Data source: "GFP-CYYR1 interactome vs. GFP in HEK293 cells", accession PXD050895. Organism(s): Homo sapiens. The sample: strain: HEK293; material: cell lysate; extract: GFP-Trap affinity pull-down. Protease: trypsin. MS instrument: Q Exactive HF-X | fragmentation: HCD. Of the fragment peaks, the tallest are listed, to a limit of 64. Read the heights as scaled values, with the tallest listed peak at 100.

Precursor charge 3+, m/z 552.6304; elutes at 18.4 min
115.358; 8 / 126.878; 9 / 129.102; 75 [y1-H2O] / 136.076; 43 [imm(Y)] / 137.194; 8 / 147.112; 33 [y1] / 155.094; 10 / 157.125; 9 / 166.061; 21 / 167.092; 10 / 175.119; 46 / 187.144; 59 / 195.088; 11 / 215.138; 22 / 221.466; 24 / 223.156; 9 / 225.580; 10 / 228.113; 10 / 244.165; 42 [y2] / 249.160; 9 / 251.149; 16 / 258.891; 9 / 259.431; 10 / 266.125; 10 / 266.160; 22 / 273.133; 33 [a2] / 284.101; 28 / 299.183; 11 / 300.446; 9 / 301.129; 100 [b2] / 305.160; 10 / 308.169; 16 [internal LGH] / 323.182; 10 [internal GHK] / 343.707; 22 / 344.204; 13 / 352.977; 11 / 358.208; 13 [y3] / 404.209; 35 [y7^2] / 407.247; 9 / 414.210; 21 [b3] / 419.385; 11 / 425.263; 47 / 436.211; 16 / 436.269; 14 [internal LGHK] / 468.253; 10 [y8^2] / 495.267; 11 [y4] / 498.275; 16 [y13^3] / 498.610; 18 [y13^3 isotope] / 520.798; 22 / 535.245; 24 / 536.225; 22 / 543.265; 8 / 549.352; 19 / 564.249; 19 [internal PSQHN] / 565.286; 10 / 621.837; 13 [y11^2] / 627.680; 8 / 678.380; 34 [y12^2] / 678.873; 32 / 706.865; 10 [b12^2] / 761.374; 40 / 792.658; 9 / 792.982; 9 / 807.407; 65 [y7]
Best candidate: YHLLGHKPSQHNPK - near certain, 99%
Modified residues: none
Elemental formula: C75H114N24O19
Theoretical neutral mass: 1654.8692 Da
Bonds covered: 9 of 13
Source protein: Ubiquitin carboxyl-terminal hydrolase 30 (USP30, Q70CQ3)
Protein positions: 356-369
Species: Homo sapiens
Neutral mass: 1654.869 Da
Stretches of unproven order: L4-H6, P8-Q10